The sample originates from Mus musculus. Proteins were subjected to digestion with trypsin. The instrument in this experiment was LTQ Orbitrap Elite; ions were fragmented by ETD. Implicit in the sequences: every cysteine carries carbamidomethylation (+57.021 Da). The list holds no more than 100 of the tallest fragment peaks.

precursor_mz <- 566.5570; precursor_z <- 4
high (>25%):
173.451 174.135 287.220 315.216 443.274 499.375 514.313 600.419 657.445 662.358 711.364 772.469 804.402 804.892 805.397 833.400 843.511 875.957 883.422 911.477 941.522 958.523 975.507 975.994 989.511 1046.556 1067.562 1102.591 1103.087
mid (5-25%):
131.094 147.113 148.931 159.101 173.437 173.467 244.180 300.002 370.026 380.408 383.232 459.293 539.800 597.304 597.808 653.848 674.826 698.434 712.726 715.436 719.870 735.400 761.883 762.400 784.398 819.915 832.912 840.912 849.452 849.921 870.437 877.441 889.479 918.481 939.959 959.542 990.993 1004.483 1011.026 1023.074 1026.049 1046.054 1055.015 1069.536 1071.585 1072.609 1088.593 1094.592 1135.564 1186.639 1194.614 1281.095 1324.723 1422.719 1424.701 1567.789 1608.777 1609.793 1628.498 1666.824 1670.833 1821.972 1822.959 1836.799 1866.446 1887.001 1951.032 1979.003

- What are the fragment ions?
  y1 +K 147.113, y4 +QAI 459.293, y10 1094.592, z1 +K 131.094, z2 +I 244.180, z3 +A 315.216, z4 +Q 443.274, z5 +A 514.313, z7 +AL 698.434, z9 +DQ 941.522, z10²⁺ +H 539.800, z11²⁺ +D 597.304, z12²⁺ +I 653.848, z13²⁺ +D 711.364, z15²⁺ +DA 804.402, z16²⁺ +G 832.912, z17²⁺ +T 883.422, z18²⁺ +I 939.959, z19²⁺ +V 989.511, z20²⁺ +I 1046.054, c1 +R 174.135, c2 +I 287.220, c4 +VI 499.375, c5 +T 600.419, c6 +G 657.445, c7 +D 772.469, c8 +A 843.511, c9 +D 958.523, c11 +ID 1186.639, c12²⁺ +H 662.358, c13²⁺ +D 719.870, c16²⁺ +QAL 875.957, c17 +A 1821.972, c17²⁺ 911.477, c18²⁺ +Q 975.507, c19²⁺ +A 1011.026, c20²⁺ +I 1067.562, z11+H 1194.614, z13+H 1422.719, z19+H 1979.003, z11²⁺ 13C 597.808, z20²⁺ 13C 1046.556

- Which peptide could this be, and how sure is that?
  RIVITGDADIDHDQALAQAIK (confidence 99%)

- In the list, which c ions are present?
  c1, c2, c4, c5, c6, c7, c8, c9, c11, c12, c13, c16, c17, c18, c19 and c20.